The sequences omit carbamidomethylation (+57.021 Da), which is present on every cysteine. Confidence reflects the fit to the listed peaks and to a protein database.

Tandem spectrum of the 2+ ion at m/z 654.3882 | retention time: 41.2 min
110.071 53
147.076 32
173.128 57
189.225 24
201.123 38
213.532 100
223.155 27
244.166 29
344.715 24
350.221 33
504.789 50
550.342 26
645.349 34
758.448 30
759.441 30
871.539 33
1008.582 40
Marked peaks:
173.128	a2
110.071	immonium H
504.789	y9++
1008.582	y9
201.123	b2
645.349	y6
350.221	VHL internal
871.539	y8
758.448	y7
244.166	y2
550.342	b5
Candidates: {"TVVHLLSGK[Acetyl]SPK": 0.99}
PTMs: acetylation on K9
Precursor mass error: +0.7 ppm
Matched intensity: 64%
Bond coverage: 6 of 11
Organism: Mus musculus
Observed mass: 1306.762 Da

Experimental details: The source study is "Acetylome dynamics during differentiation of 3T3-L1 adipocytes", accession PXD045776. Organism of origin: Mus musculus. Digestion of the proteins employed trypsin. For these measurements the instrument was Q Exactive HF.